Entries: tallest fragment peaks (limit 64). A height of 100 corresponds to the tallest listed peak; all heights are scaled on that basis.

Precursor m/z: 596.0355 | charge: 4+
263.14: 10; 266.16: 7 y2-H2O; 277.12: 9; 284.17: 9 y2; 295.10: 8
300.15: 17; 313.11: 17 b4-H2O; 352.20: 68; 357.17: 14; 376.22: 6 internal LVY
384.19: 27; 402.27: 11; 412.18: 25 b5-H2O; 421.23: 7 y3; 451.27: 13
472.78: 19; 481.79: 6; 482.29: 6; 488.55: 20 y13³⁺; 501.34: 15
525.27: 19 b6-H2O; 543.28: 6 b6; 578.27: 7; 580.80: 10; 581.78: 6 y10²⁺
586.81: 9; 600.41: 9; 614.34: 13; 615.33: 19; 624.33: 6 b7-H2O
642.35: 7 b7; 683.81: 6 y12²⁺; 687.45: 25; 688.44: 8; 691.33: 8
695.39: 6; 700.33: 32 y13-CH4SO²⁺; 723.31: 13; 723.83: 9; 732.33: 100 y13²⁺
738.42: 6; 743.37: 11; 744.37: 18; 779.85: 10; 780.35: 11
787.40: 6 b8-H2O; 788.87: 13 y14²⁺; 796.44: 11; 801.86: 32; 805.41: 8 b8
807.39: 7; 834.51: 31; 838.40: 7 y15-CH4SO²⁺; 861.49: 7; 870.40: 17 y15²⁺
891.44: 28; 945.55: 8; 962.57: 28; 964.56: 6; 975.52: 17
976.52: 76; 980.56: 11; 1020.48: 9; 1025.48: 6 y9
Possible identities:
- EGSGVLVYLPGM(+15.99)HGDDFGIHHK: fairly high, 90%
Modifications: oxidation on M12 | Precursor mass error: -5.9 ppm | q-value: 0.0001 | Organism: Myxococcus xanthus | Measured neutral mass: 2380.113 Da

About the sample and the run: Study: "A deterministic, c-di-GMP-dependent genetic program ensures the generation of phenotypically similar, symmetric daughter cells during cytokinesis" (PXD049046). The sample derives from Myxococcus xanthus. Sample details: material: cells; treatment: biotin 100 µM and cephalexin 35 µg/ml; time: 4 h; medium: 1% CTT liquid medium; extract: streptavidin enrichment of biotinylated proteins, on-bead tryptic digest. Digest: trypsin. Mass spectrometer: Orbitrap Exploris 480. Fragmentation method: HCD.